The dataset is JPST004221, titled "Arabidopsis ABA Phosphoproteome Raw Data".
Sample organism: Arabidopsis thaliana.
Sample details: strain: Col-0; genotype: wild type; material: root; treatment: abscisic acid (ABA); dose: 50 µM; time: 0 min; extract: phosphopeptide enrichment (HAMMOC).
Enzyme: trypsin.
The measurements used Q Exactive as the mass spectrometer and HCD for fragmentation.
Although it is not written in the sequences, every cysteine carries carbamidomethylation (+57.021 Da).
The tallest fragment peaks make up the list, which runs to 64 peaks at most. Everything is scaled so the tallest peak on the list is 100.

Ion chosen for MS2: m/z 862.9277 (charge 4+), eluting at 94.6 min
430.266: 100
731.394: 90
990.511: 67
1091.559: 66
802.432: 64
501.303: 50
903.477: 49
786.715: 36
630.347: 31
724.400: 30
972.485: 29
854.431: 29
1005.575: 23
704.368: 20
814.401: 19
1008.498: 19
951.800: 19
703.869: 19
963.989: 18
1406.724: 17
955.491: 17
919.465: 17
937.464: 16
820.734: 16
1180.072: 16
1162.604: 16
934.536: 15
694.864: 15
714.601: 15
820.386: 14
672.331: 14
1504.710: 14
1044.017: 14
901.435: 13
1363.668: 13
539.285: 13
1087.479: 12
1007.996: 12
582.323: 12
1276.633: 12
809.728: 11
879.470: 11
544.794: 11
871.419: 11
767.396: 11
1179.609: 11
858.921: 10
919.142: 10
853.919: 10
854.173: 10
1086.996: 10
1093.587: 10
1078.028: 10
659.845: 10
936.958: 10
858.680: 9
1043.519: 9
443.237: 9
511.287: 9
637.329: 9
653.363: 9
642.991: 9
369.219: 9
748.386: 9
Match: GKPLEQAPLASSS[+79.9663]SAPSLAAAASNATSTATEAPSVK (0.30); else GKPLEQAPLAS[+79.9663]SSSAPSLAAAASNATSTATEAPSVK (0.25); else GKPLEQAPLASS[+79.9663]SSAPSLAAAASNATSTATEAPSVK (0.25); else GKPLEQAPLASSSS[+79.9663]APSLAAAASNATSTATEAPSVK (0.10)
Observed mass: 3447.682 Da
Identified fragments (top candidate): 430.266 = y4, 501.303 = y5, 630.347 = y6, 731.394 = y7, 802.432 = y8, 903.477 = y9, 990.511 = y10, 1091.559 = y11, 1162.604 = y12, 1276.633 = y13, 1363.668 = y14, 653.363 = b6, 724.400 = b7, 934.536 = b9, 1005.575 = b10, 1504.710 = b15, 901.435 = b18++, 936.958 = b19++, 972.485 = b20++, 1007.996 = b21++, 1043.519 = b22++, 443.237 = y9-H2O++, 963.989 = y21-H2O++, 1406.724 = b15-H3PO4, 703.869 = b15-H3PO4++, 1078.028 = b23-H2O++, 511.287 = int(PSLAAA), 539.285 = int(PLEQA), 704.368 = b15-H3PO4++ isotope, 937.464 = b19++ isotope, 1008.498 = b21++ isotope, 1044.017 = b22++ isotope